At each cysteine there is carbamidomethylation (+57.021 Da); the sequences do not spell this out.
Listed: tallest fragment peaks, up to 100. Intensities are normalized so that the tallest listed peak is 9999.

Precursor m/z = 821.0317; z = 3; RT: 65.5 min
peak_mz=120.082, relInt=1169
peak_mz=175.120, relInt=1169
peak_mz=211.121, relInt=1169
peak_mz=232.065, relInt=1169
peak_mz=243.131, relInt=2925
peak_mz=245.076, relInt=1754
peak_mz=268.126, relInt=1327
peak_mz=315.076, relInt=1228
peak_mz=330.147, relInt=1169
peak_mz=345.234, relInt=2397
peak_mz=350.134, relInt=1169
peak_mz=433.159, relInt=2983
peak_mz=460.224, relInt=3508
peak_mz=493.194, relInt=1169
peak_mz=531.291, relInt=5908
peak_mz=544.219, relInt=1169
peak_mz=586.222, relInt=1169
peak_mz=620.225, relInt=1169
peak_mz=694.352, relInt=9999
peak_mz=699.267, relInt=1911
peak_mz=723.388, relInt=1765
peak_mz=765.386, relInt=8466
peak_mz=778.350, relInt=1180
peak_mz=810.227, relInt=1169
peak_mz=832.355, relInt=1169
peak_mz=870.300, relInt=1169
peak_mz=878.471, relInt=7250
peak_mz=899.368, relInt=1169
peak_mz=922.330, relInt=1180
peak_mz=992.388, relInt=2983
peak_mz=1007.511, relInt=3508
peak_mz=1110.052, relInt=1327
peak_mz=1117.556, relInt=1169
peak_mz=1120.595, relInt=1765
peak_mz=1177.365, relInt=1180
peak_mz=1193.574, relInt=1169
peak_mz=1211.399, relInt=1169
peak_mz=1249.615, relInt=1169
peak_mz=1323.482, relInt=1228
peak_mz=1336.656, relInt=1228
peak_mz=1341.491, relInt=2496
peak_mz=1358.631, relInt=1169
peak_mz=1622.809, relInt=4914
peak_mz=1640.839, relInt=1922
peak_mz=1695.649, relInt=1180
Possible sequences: {"DEFTNTCAADSEIELAYADVAR": "good"}
PTMs: only the fixed ones; Formula: C103H157N27O41S; Monoisotopic mass: 2460.0751 Da; Error: -0.7 ppm; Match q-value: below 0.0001; Source protein: Chloride intracellular channel protein 5 (Clic5, Q8BXK9); Protein positions: 225-246; Order taken from the database: D1-E2, F3-T4, N5-D10, S11-E12, A18-A21
Peak labels: 175.12 (y1); 531.29 (y5); 694.35 (y6); 765.39 (y7); 878.47 (y8); 1007.51 (y9); 1120.60 (y10); 1336.66 (y12); 245.08 (b2); 493.19 (b4); 1341.49 (b12); 922.33 (b8-NH3); 992.39 (b9-H2O); 1323.48 (b12-H2O); 243.13 (int. EI); 350.13 (int. YAD); 120.08 (F immonium)

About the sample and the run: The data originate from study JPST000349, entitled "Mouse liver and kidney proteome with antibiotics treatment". The sample was sourced from Mus musculus. The study asks how dysbiosis (altered gut flora, for example after antibiotic treatment) changes protein levels in mouse liver and kidney, focusing on drug-metabolizing enzymes and transporters relevant to pharmacokinetics. The sample: material: kidney. The peptides result from digestion with trypsin. For these measurements the instrument was TripleTOF 5600.